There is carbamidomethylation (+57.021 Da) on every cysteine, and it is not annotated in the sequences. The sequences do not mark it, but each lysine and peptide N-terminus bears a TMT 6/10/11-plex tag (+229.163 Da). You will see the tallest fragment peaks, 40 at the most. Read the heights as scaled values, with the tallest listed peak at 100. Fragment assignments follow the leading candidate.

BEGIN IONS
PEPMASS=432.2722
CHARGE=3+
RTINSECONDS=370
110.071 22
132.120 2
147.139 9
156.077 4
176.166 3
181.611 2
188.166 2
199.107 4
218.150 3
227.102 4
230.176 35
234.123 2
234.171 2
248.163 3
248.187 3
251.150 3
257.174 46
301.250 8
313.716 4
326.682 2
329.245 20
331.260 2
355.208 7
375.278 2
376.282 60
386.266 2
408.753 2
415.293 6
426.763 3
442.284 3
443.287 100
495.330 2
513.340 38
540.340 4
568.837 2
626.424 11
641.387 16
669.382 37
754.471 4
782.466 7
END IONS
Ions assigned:
443.287 → b2
376.282 → y1
257.174 → y2^2+
513.340 → y2
669.382 → b4
110.071 → imm H
329.245 → b1
641.387 → a4
626.424 → y3
301.250 → a1
782.466 → b5
415.293 → a2
754.471 → a5
313.716 → y3^2+
540.340 → b3
426.763 → y5^2+
495.330 → y2-H2O
Sequence: VNPELHK, near certain
Elemental formula: C53[13C]8H101N13[15N]2O15 | Calculated mass: 1293.7811 Da | Mass error: +10.6 ppm | Intensity explained: 79% | Cleavages seen: 6 of 6 | Taxon: Escherichia coli | Observed mass: 1293.795 Da | Order taken from the database: none

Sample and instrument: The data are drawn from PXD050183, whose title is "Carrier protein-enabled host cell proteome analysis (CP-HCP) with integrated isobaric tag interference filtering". Species of origin: Escherichia coli. Proteins were proteolysed with trypsin. The measurements used Orbitrap Fusion as the mass spectrometer and HCD for fragmentation.